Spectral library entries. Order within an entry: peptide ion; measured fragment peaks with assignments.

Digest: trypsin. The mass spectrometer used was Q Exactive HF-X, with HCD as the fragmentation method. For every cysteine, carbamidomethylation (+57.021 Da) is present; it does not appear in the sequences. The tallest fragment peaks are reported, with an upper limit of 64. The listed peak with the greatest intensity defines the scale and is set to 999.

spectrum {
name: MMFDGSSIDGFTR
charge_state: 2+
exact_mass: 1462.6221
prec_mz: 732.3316
m/z               RelativeIntensity annotation
101.073           90
102.057           80
104.055           347               immonium M
120.083           581               immonium F
129.104           133
136.078           248
142.071           122
147.115           104
157.135           84
175.122           181               y1
183.152           160
185.131           92
185.168           140
187.093           743
190.074           106
193.100           99
211.148           170
213.164           88
215.142           83
230.117           247
235.096           999               a2
242.153           90
243.136           89
249.163           220
251.127           120
263.091           673               b2
276.171           88                y2
277.159           194
306.186           106
313.119           92
341.194           69
342.210           75
348.196           166
384.195           103
410.161           83                b3
412.193           75
480.264           504               y4
559.328           103
595.293           268               y5
658.401           81
704.463           96
708.381           166               y6
722.880           82
736.399           80
793.414           86
794.409           104
795.412           386               y7
801.946           84
823.359           132
865.446           92
866.460           87
882.448           194               y8
936.456           87
939.466           603               y9
981.462           74
1010.519          71
1048.594          70
1052.500          141
1054.495          633               y10
1129.577          77
1146.576          92
1175.664          85
1201.566          758               y11
1332.611          90                y12
}
P(correct): 0.99

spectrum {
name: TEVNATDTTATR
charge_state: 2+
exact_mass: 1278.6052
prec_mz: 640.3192
m/z               RelativeIntensity annotation
112.053           59
112.103           79
129.104           111
136.064           147
136.078           155
140.072           99
144.042           60
147.114           75
158.035           60
175.122           78                y1
185.096           60
185.557           69
190.680           58
203.105           395               a2
214.122           140               int. VN
217.175           129
231.101           999               b2
300.917           188
300.959           110
330.171           141               b3
409.943           61
418.788           137
428.047           69
448.256           67                y4
549.301           147               y5
552.197           62
558.292           131
561.925           172
563.723           96
619.207           65
631.295           118
664.336           207               y6
765.387           429               y7
836.420           243               y8
950.470           500               y9
1049.532          240               y10
1116.413          61
}
P(correct): 0.99

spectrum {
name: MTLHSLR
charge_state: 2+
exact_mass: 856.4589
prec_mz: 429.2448
m/z               RelativeIntensity annotation
102.057           75
104.055           88                immonium M
110.073           76                immonium H
129.068           162
129.104           341
130.052           71
130.088           201
143.120           185
147.115           392
148.063           39
160.081           107
171.116           106
172.074           86
175.121           66                y1
181.063           99
187.147           37
201.126           136
205.104           76                a2
209.059           84
215.088           66                b2-H2O
216.138           159
222.127           68
226.086           175
229.122           98
233.099           67                b2
234.148           745
242.154           39
256.654           179               y4(2+)
265.097           114
283.108           381
286.144           86
295.098           93
300.939           41
313.197           85                y5(2+)
323.094           43
333.161           38
347.234           281
350.187           249
351.171           846
356.193           88
363.721           77                y6(2+)
365.150           81
368.198           74
372.211           50
375.241           174               y3
379.166           105
420.232           40
444.252           82
445.237           52
462.263           999
486.274           85
493.212           47
494.197           72
503.264           59
512.302           218               y4
575.352           65
599.361           108
625.388           166               y5
632.371           197
684.453           52
687.382           65
711.378           46
712.452           76
726.438           109               y6
}
P(correct): 0.98

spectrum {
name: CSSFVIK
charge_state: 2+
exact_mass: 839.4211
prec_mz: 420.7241
m/z               RelativeIntensity annotation
102.003           62
111.057           57
116.018           127
120.083           780               immonium F
129.068           103
129.104           581               y1-H2O
130.088           619               y1-NH3
133.045           661               a1
136.078           345
144.013           53
147.115           999               y1
148.063           53
157.063           198
157.136           76
173.131           263
174.058           77
175.056           126
175.122           200
177.105           359
185.168           71
199.184           82
201.126           121
203.051           159
205.100           94
207.116           79                int. SF-CO
219.101           169
220.078           360               a2
230.063           58                b2-H2O
234.127           143
235.111           182               int. SF
235.151           53
242.189           96                y2-H2O
247.149           63                int. FV
248.073           164               b2
260.201           621               y2
304.133           127               int. SSF-H2O
317.096           151               b3-H2O
322.144           146               int. SSF
322.696           68
334.181           305               int. SFV
335.106           114               b3
359.270           242               y3
389.701           60
393.221           54
411.719           125               precursor-H2O(2+)
417.259           97
447.142           74
454.179           54                a4
464.166           217               b4-H2O
465.153           67
482.179           101               b4
506.343           193               y4
515.333           124
553.251           69
563.231           75                b5-H2O
579.326           119
580.321           68
593.374           426               y5
613.313           90
630.369           72
637.340           353
680.408           416               y6
736.381           61
744.411           142
}
P(correct): 0.99